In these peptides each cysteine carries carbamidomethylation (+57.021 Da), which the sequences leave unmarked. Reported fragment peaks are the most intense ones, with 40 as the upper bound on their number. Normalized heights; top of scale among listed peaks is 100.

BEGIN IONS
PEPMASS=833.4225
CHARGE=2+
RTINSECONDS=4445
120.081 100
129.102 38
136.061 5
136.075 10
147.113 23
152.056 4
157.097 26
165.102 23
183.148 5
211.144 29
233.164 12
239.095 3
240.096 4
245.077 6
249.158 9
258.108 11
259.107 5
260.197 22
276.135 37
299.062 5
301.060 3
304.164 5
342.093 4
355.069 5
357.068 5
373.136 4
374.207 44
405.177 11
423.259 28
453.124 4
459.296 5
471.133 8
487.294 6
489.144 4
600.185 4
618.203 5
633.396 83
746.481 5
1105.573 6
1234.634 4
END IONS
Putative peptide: [Carbamyl]-LFQEDDEIPLYLK (0.99)
Calculated monoisotopic mass: 1664.8298 Da
Explained intensity: 82%
Bonds covered: 8 of 12
Neutral mass: 1664.830 Da
Residues whose order the peaks leave open: Q3-E4, D5-E7, P9-L10
Identified fragments: immonium F 120.081, a1+ 129.102, immonium Y 136.075, y1+ 147.113, b1+ 157.097, internal-IP-CO 183.148, internal-IP 211.144, internal-QE-H2O 240.096, internal-ED 245.077, internal-QE 258.108, y2+ 260.197, internal-FQ 276.135, b2+ 304.164, internal-QED 373.136, internal-PLY 374.207, internal-FQE 405.177, y3+ 423.259, internal-IPLY 487.294, internal-EDDE 489.144, y5+ 633.396, y6+ 746.481, y9+ 1105.573

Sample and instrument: Sampled organism(s): Homo sapiens. Conditions of this sample: material: lung tissue; clinical group: lung squamous cell carcinoma tumor; method: label-free LC-MS/MS, Q Exactive, basic reversed-phase fractionation; fraction: bRPLC fraction 05. enzyme=trypsin. Ion dissociation was performed by HCD.